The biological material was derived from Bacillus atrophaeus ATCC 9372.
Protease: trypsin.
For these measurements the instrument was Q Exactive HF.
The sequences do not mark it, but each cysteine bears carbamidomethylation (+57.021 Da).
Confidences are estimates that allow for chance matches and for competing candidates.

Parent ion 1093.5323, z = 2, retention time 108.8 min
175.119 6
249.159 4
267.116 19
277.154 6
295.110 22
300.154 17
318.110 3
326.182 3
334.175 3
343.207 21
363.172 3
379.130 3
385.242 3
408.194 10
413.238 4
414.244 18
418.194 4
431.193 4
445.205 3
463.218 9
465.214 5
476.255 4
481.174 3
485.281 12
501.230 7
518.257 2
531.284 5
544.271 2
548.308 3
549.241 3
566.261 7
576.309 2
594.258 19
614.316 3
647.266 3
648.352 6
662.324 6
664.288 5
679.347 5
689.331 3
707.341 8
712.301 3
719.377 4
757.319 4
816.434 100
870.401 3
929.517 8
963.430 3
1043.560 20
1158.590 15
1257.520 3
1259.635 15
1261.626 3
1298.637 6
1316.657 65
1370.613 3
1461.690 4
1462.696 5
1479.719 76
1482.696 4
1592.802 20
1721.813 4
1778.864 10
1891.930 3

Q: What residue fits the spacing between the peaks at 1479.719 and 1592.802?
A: The gap comes to 113.083. The residue that fits is leucine or isoleucine (L/I), residue mass 113.084.

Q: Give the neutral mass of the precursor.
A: Result 2185.050 Da; calc: (m/z − 1.00728) × 2.

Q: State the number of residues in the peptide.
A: 20 residues long.

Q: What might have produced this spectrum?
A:
#1 MYLGEIYGTDNIPAYAAPAR, 99%

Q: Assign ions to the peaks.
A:
175.119	y1
249.159	internal YL-28
267.116	a2
277.154	internal YL
295.110	b2
300.154	internal LGE
326.182	y3-17
334.175	internal YLG
343.207	y3
408.194	b3
413.238	internal LGEI
414.244	y4
463.218	internal YLGE
465.214	b4
485.281	y5
566.261	a5
594.258	b5
679.347	a6
689.331	b6-18
707.341	b6
719.377	y7
816.434	y8
870.401	b7
929.517	y9
1043.560	y10
1158.590	y11
1259.635	y12
1298.637	y13-18
1316.657	y13
1462.696	y14-17
1479.719	y14
1592.802	y15
1778.864	y17

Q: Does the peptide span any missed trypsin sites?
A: No.

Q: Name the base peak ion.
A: The signal at m/z 816.434 corresponds to y8, namely the last 8 residues (PAYAAPAR), charge 1+.